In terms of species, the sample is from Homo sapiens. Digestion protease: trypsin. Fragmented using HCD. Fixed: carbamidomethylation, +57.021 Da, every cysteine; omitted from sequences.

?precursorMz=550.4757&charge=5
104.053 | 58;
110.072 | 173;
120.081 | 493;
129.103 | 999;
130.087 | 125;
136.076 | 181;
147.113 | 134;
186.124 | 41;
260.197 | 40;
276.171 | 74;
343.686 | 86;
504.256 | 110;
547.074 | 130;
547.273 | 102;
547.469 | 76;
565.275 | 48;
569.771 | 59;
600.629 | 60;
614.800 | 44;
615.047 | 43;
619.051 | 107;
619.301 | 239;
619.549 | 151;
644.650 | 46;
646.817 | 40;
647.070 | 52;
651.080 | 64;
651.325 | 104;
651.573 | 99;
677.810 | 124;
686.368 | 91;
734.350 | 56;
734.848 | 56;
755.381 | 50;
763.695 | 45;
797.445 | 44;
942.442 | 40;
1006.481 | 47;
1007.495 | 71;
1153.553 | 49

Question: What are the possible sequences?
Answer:
- FKGKEETEGFKIDTMGTYHGMTLK - almost certain

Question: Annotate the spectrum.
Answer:
- immonium M, 104.053
- immonium H, 110.072
- immonium F, 120.081
- y1-H2O, 129.103
- y1-NH3, 130.087
- immonium Y, 136.076
- y1, 147.113
- int. KG, 186.124
- y2, 260.197
- b2, 276.171
- y6++, 343.686
- y9++, 504.256
- precursor-NH3^5, 547.074
- precursor-NH3^5 iso1, 547.273
- precursor-NH3^5 iso2, 547.469
- y10++, 569.771
- y16+++, 600.629
- y12++, 677.810
- y6, 686.368
- y13++, 734.350
- y13++ iso1, 734.848
- b13++, 755.381
- b9, 1006.481
- y9, 1007.495
- b10, 1153.553

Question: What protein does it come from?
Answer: Parafibromin (CDC73, Q6P1J9), residues 298 to 321.

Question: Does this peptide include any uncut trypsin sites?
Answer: Cleavage did not occur after K2, K4 and K11; the total is 3.